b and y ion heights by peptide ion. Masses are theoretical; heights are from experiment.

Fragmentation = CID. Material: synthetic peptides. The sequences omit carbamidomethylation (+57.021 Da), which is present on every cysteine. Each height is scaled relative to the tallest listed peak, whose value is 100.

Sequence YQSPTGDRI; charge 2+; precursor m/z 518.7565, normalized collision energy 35
(288.203,2) [y2+]
(292.129,59) [b2+]
(373.196,4) [y7++]
(379.161,17) [b3+]
(437.225,2) [y8++]
(453.209,5) [b8++]
(460.251,2) [y4+]
(561.299,1) [y5+]
(658.352,38) [y6+]
(745.384,100) [y7+]
(749.310,1) [b7+]

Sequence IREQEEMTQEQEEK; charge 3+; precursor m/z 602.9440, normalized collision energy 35
(270.192,5) [b2+]
(276.155,21) [y2+]
(328.672,5) [b5++]
(393.193,32) [b6++]
(395.682,16) [y6++]
(399.235,5) [b3+]
(405.198,26) [y3+]
(446.206,45) [y7++]
(458.713,55) [b7++]
(509.237,82) [b8++]
(511.727,34) [y8++]
(527.294,13) [b4+]
(533.257,50) [y4+]
(573.266,63) [b9++]
(576.248,11) [y9++]
(637.788,47) [b10++]
(656.336,26) [b5+]
(662.299,100) [y5+]
(701.817,61) [b11++]
(766.338,42) [b12++]
(769.320,5) [y12++]
(785.379,61) [b6+]
(790.358,82) [y6+]
(830.860,95) [b13++]
(891.405,68) [y7+]
(916.419,47) [b7+]
(1017.467,13) [b8+]
(1022.446,16) [y8+]
(1145.526,3) [b9+]

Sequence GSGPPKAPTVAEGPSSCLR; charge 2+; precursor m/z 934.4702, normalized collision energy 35
(488.729,2) [y9++]
(524.283,6) [b6+]
(588.788,2) [y11++]
(595.320,20) [b7+]
(622.298,2) [y5+]
(710.857,2) [b16++]
(719.350,4) [y6+]
(736.880,1) [y14++]
(776.372,32) [y7+]
(785.406,3) [y15++]
(793.420,2) [b9+]
(833.933,33) [y16++]
(847.414,2) [b18++]
(862.443,23) [y17++]
(892.489,8) [b10+]
(905.415,10) [y8+]
(963.526,3) [b11+]
(976.452,15) [y9+]
(1075.520,4) [y10+]
(1092.568,18) [b12+]
(1149.590,4) [b13+]
(1176.568,1) [y11+]
(1273.620,100) [y12+]
(1344.658,36) [y13+]
(1472.753,2) [y14+]
(1569.805,6) [y15+]
(1580.737,1) [b17+]
(1693.821,3) [b18+]

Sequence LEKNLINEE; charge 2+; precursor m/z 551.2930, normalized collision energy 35
(243.134,37) [b2+]
(356.224,5) [b6++]
(371.229,5) [b3+]
(485.272,100) [b4+]
(494.751,7) [y8++]
(504.230,21) [y4+]
(598.356,38) [b5+]
(617.314,3) [y5+]
(711.440,3) [b6+]
(731.357,13) [y6+]
(825.483,2) [b7+]
(859.452,54) [y7+]
(988.495,6) [y8+]

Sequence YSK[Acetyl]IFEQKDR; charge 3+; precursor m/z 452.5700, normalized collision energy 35
(175.119,6) [y1+]
(251.103,8) [b2+]
(273.653,5) [y4++]
(290.146,3) [y2+]
(338.175,2) [y5++]
(411.709,21) [y6++]
(418.241,4) [y3+]
(421.208,5) [b3+]
(468.251,20) [y7++]
(534.292,3) [b4+]
(546.299,4) [y4+]
(553.304,88) [y8++]
(591.295,3) [b9++]
(596.820,100) [y9++]
(675.342,3) [y5+]
(681.361,1) [b5+]
(810.403,1) [b6+]
(822.410,2) [y6+]

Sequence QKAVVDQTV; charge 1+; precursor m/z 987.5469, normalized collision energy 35
(347.193,1) [y3+]
(427.266,16) [b4+]
(462.219,6) [y4+]
(526.335,27) [b5+]
(561.288,27) [y5+]
(641.362,69) [b6+]
(660.356,11) [y6+]
(731.393,32) [y7+]
(769.420,40) [b7+]
(859.488,16) [y8+]
(870.468,100) [b8+]

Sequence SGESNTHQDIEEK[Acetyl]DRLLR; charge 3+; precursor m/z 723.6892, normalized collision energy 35
(274.103,3) [b3+]
(279.198,25) [y4++]
(288.203,1) [y2+]
(336.711,1) [y5++]
(357.146,2) [b7++]
(361.135,4) [b4+]
(401.287,5) [y3+]
(421.764,13) [y6++]
(475.178,2) [b5+]
(478.689,2) [b9++]
(486.285,27) [y7++]
(535.231,1) [b10++]
(550.807,5) [y8++]
(557.388,12) [y4+]
(576.226,7) [b6+]
(607.349,46) [y9++]
(664.273,16) [b12++]
(664.862,36) [y10++]
(672.415,3) [y5+]
(713.285,29) [b7+]
(728.891,7) [y11++]
(749.326,1) [b13++]
(797.421,100) [y12++]
(841.344,6) [b8+]
(842.521,4) [y6+]
(847.945,63) [y13++]
(884.890,4) [b15++]
(904.966,46) [y14++]
(941.432,8) [b16++]
(948.482,84) [y15++]
(956.370,21) [b9+]
(971.563,3) [y7+]
(997.974,20) [b17++]
(1013.003,6) [y16++]
(1041.514,3) [y17++]
(1069.454,2) [b10+]
(1198.497,5) [b11+]
(1213.690,2) [y9+]
(1327.540,2) [b12+]
(1328.717,2) [y10+]
(1612.672,5) [b14+]

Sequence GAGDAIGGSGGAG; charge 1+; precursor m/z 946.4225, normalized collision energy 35
(405.173,4) [y6+]
(462.194,64) [y7+]
(485.235,12) [b6+]
(542.257,14) [b7+]
(575.278,36) [y8+]
(599.278,9) [b8+]
(646.315,18) [y9+]
(686.310,20) [b9+]
(743.332,25) [b10+]
(761.342,4) [y10+]
(800.353,27) [b11+]
(818.364,34) [y11+]
(871.390,100) [b12+]
(889.401,2) [y12+]